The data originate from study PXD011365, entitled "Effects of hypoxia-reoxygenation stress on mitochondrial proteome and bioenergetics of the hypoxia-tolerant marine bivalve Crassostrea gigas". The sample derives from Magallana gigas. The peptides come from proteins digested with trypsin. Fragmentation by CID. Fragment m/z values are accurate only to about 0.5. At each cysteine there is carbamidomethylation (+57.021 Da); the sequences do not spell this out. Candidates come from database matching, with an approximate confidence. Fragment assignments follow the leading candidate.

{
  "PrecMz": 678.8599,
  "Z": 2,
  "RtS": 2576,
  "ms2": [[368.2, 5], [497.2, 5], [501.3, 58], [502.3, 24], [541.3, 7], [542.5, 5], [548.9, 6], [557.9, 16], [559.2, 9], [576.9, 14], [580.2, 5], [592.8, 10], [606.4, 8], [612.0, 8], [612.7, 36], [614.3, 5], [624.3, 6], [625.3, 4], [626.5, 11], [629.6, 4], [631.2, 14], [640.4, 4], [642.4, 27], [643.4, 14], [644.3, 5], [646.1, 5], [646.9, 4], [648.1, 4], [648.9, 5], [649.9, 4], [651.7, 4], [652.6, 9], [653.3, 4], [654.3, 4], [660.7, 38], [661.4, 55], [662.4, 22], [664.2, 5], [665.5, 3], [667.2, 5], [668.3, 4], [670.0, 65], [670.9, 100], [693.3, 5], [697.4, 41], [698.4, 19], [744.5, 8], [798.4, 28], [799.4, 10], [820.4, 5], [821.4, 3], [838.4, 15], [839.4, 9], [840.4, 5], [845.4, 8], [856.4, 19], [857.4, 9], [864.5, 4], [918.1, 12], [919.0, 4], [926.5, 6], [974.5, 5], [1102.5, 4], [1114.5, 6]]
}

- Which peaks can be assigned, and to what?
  [(670.0, "parent-H2O++"), (501.3, "y4+"), (697.4, "y6+"), (798.4, "y7+"), (642.4, "b6-H2O+"), (502.3, "y4+ isotope"), (698.4, "y6+ isotope"), (856.4, "b8+"), (557.9, "y10++"), (838.4, "b8-H2O+"), (643.4, "b6-H2O+ isotope"), (799.4, "y7+ isotope"), (857.4, "b8+ isotope"), (559.2, "b5+"), (541.3, "b5-H2O+"), (926.5, "y8+"), (1114.5, "y10+"), (614.3, "y11++")]

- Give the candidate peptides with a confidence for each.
  1. EISTQTPVPQTR, 99%